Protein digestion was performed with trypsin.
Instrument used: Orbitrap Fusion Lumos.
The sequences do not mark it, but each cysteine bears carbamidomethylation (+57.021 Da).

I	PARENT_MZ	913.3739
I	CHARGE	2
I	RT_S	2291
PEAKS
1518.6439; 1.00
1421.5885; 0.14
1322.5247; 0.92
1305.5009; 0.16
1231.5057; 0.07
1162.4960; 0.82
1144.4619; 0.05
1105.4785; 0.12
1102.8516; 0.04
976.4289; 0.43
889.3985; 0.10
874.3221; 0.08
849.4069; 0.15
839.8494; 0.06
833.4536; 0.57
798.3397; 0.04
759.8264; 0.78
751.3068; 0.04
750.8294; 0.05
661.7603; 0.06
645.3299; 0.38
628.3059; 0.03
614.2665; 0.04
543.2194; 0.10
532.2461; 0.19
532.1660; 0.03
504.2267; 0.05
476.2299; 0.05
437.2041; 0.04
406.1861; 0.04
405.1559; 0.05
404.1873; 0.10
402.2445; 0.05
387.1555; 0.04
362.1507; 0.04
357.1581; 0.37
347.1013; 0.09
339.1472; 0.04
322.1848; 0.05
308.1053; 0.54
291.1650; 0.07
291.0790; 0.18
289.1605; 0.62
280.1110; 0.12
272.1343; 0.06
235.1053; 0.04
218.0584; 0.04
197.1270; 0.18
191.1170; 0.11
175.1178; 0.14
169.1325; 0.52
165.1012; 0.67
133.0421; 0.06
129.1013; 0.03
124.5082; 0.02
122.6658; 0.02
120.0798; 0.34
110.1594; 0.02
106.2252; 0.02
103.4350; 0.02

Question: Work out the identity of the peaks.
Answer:
1518.6439 → y13
1322.5247 → y11
1162.4960 → y10
759.8264 → y13^2
289.1605 → y2
308.1053 → b2
169.1325 → int(PV-CO)
976.4289 → y8
645.3299 → y5
357.1581 → int(CPV)
120.0798 → imm F
532.2461 → y4
197.1270 → int(PV)
1305.5009 → y11-NH3
1421.5885 → y12
175.1178 → y1
280.1110 → a2
1105.4785 → y9
404.1873 → y3
543.2194 → int(PVCGE)
889.3985 → y7
347.1013 → int(CGE)
133.0421 → imm C(cam)
272.1343 → y2-NH3
661.7603 → y11^2
405.1559 → b3
476.2299 → a4
504.2267 → b4
218.0584 → int(CG)
751.3068 → y13-NH3^2
628.3059 → y5-NH3

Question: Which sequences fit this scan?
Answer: FCPVCGESEDIQDNR (almost certain, 99%)

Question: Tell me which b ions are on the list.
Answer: b2, b3 and b4.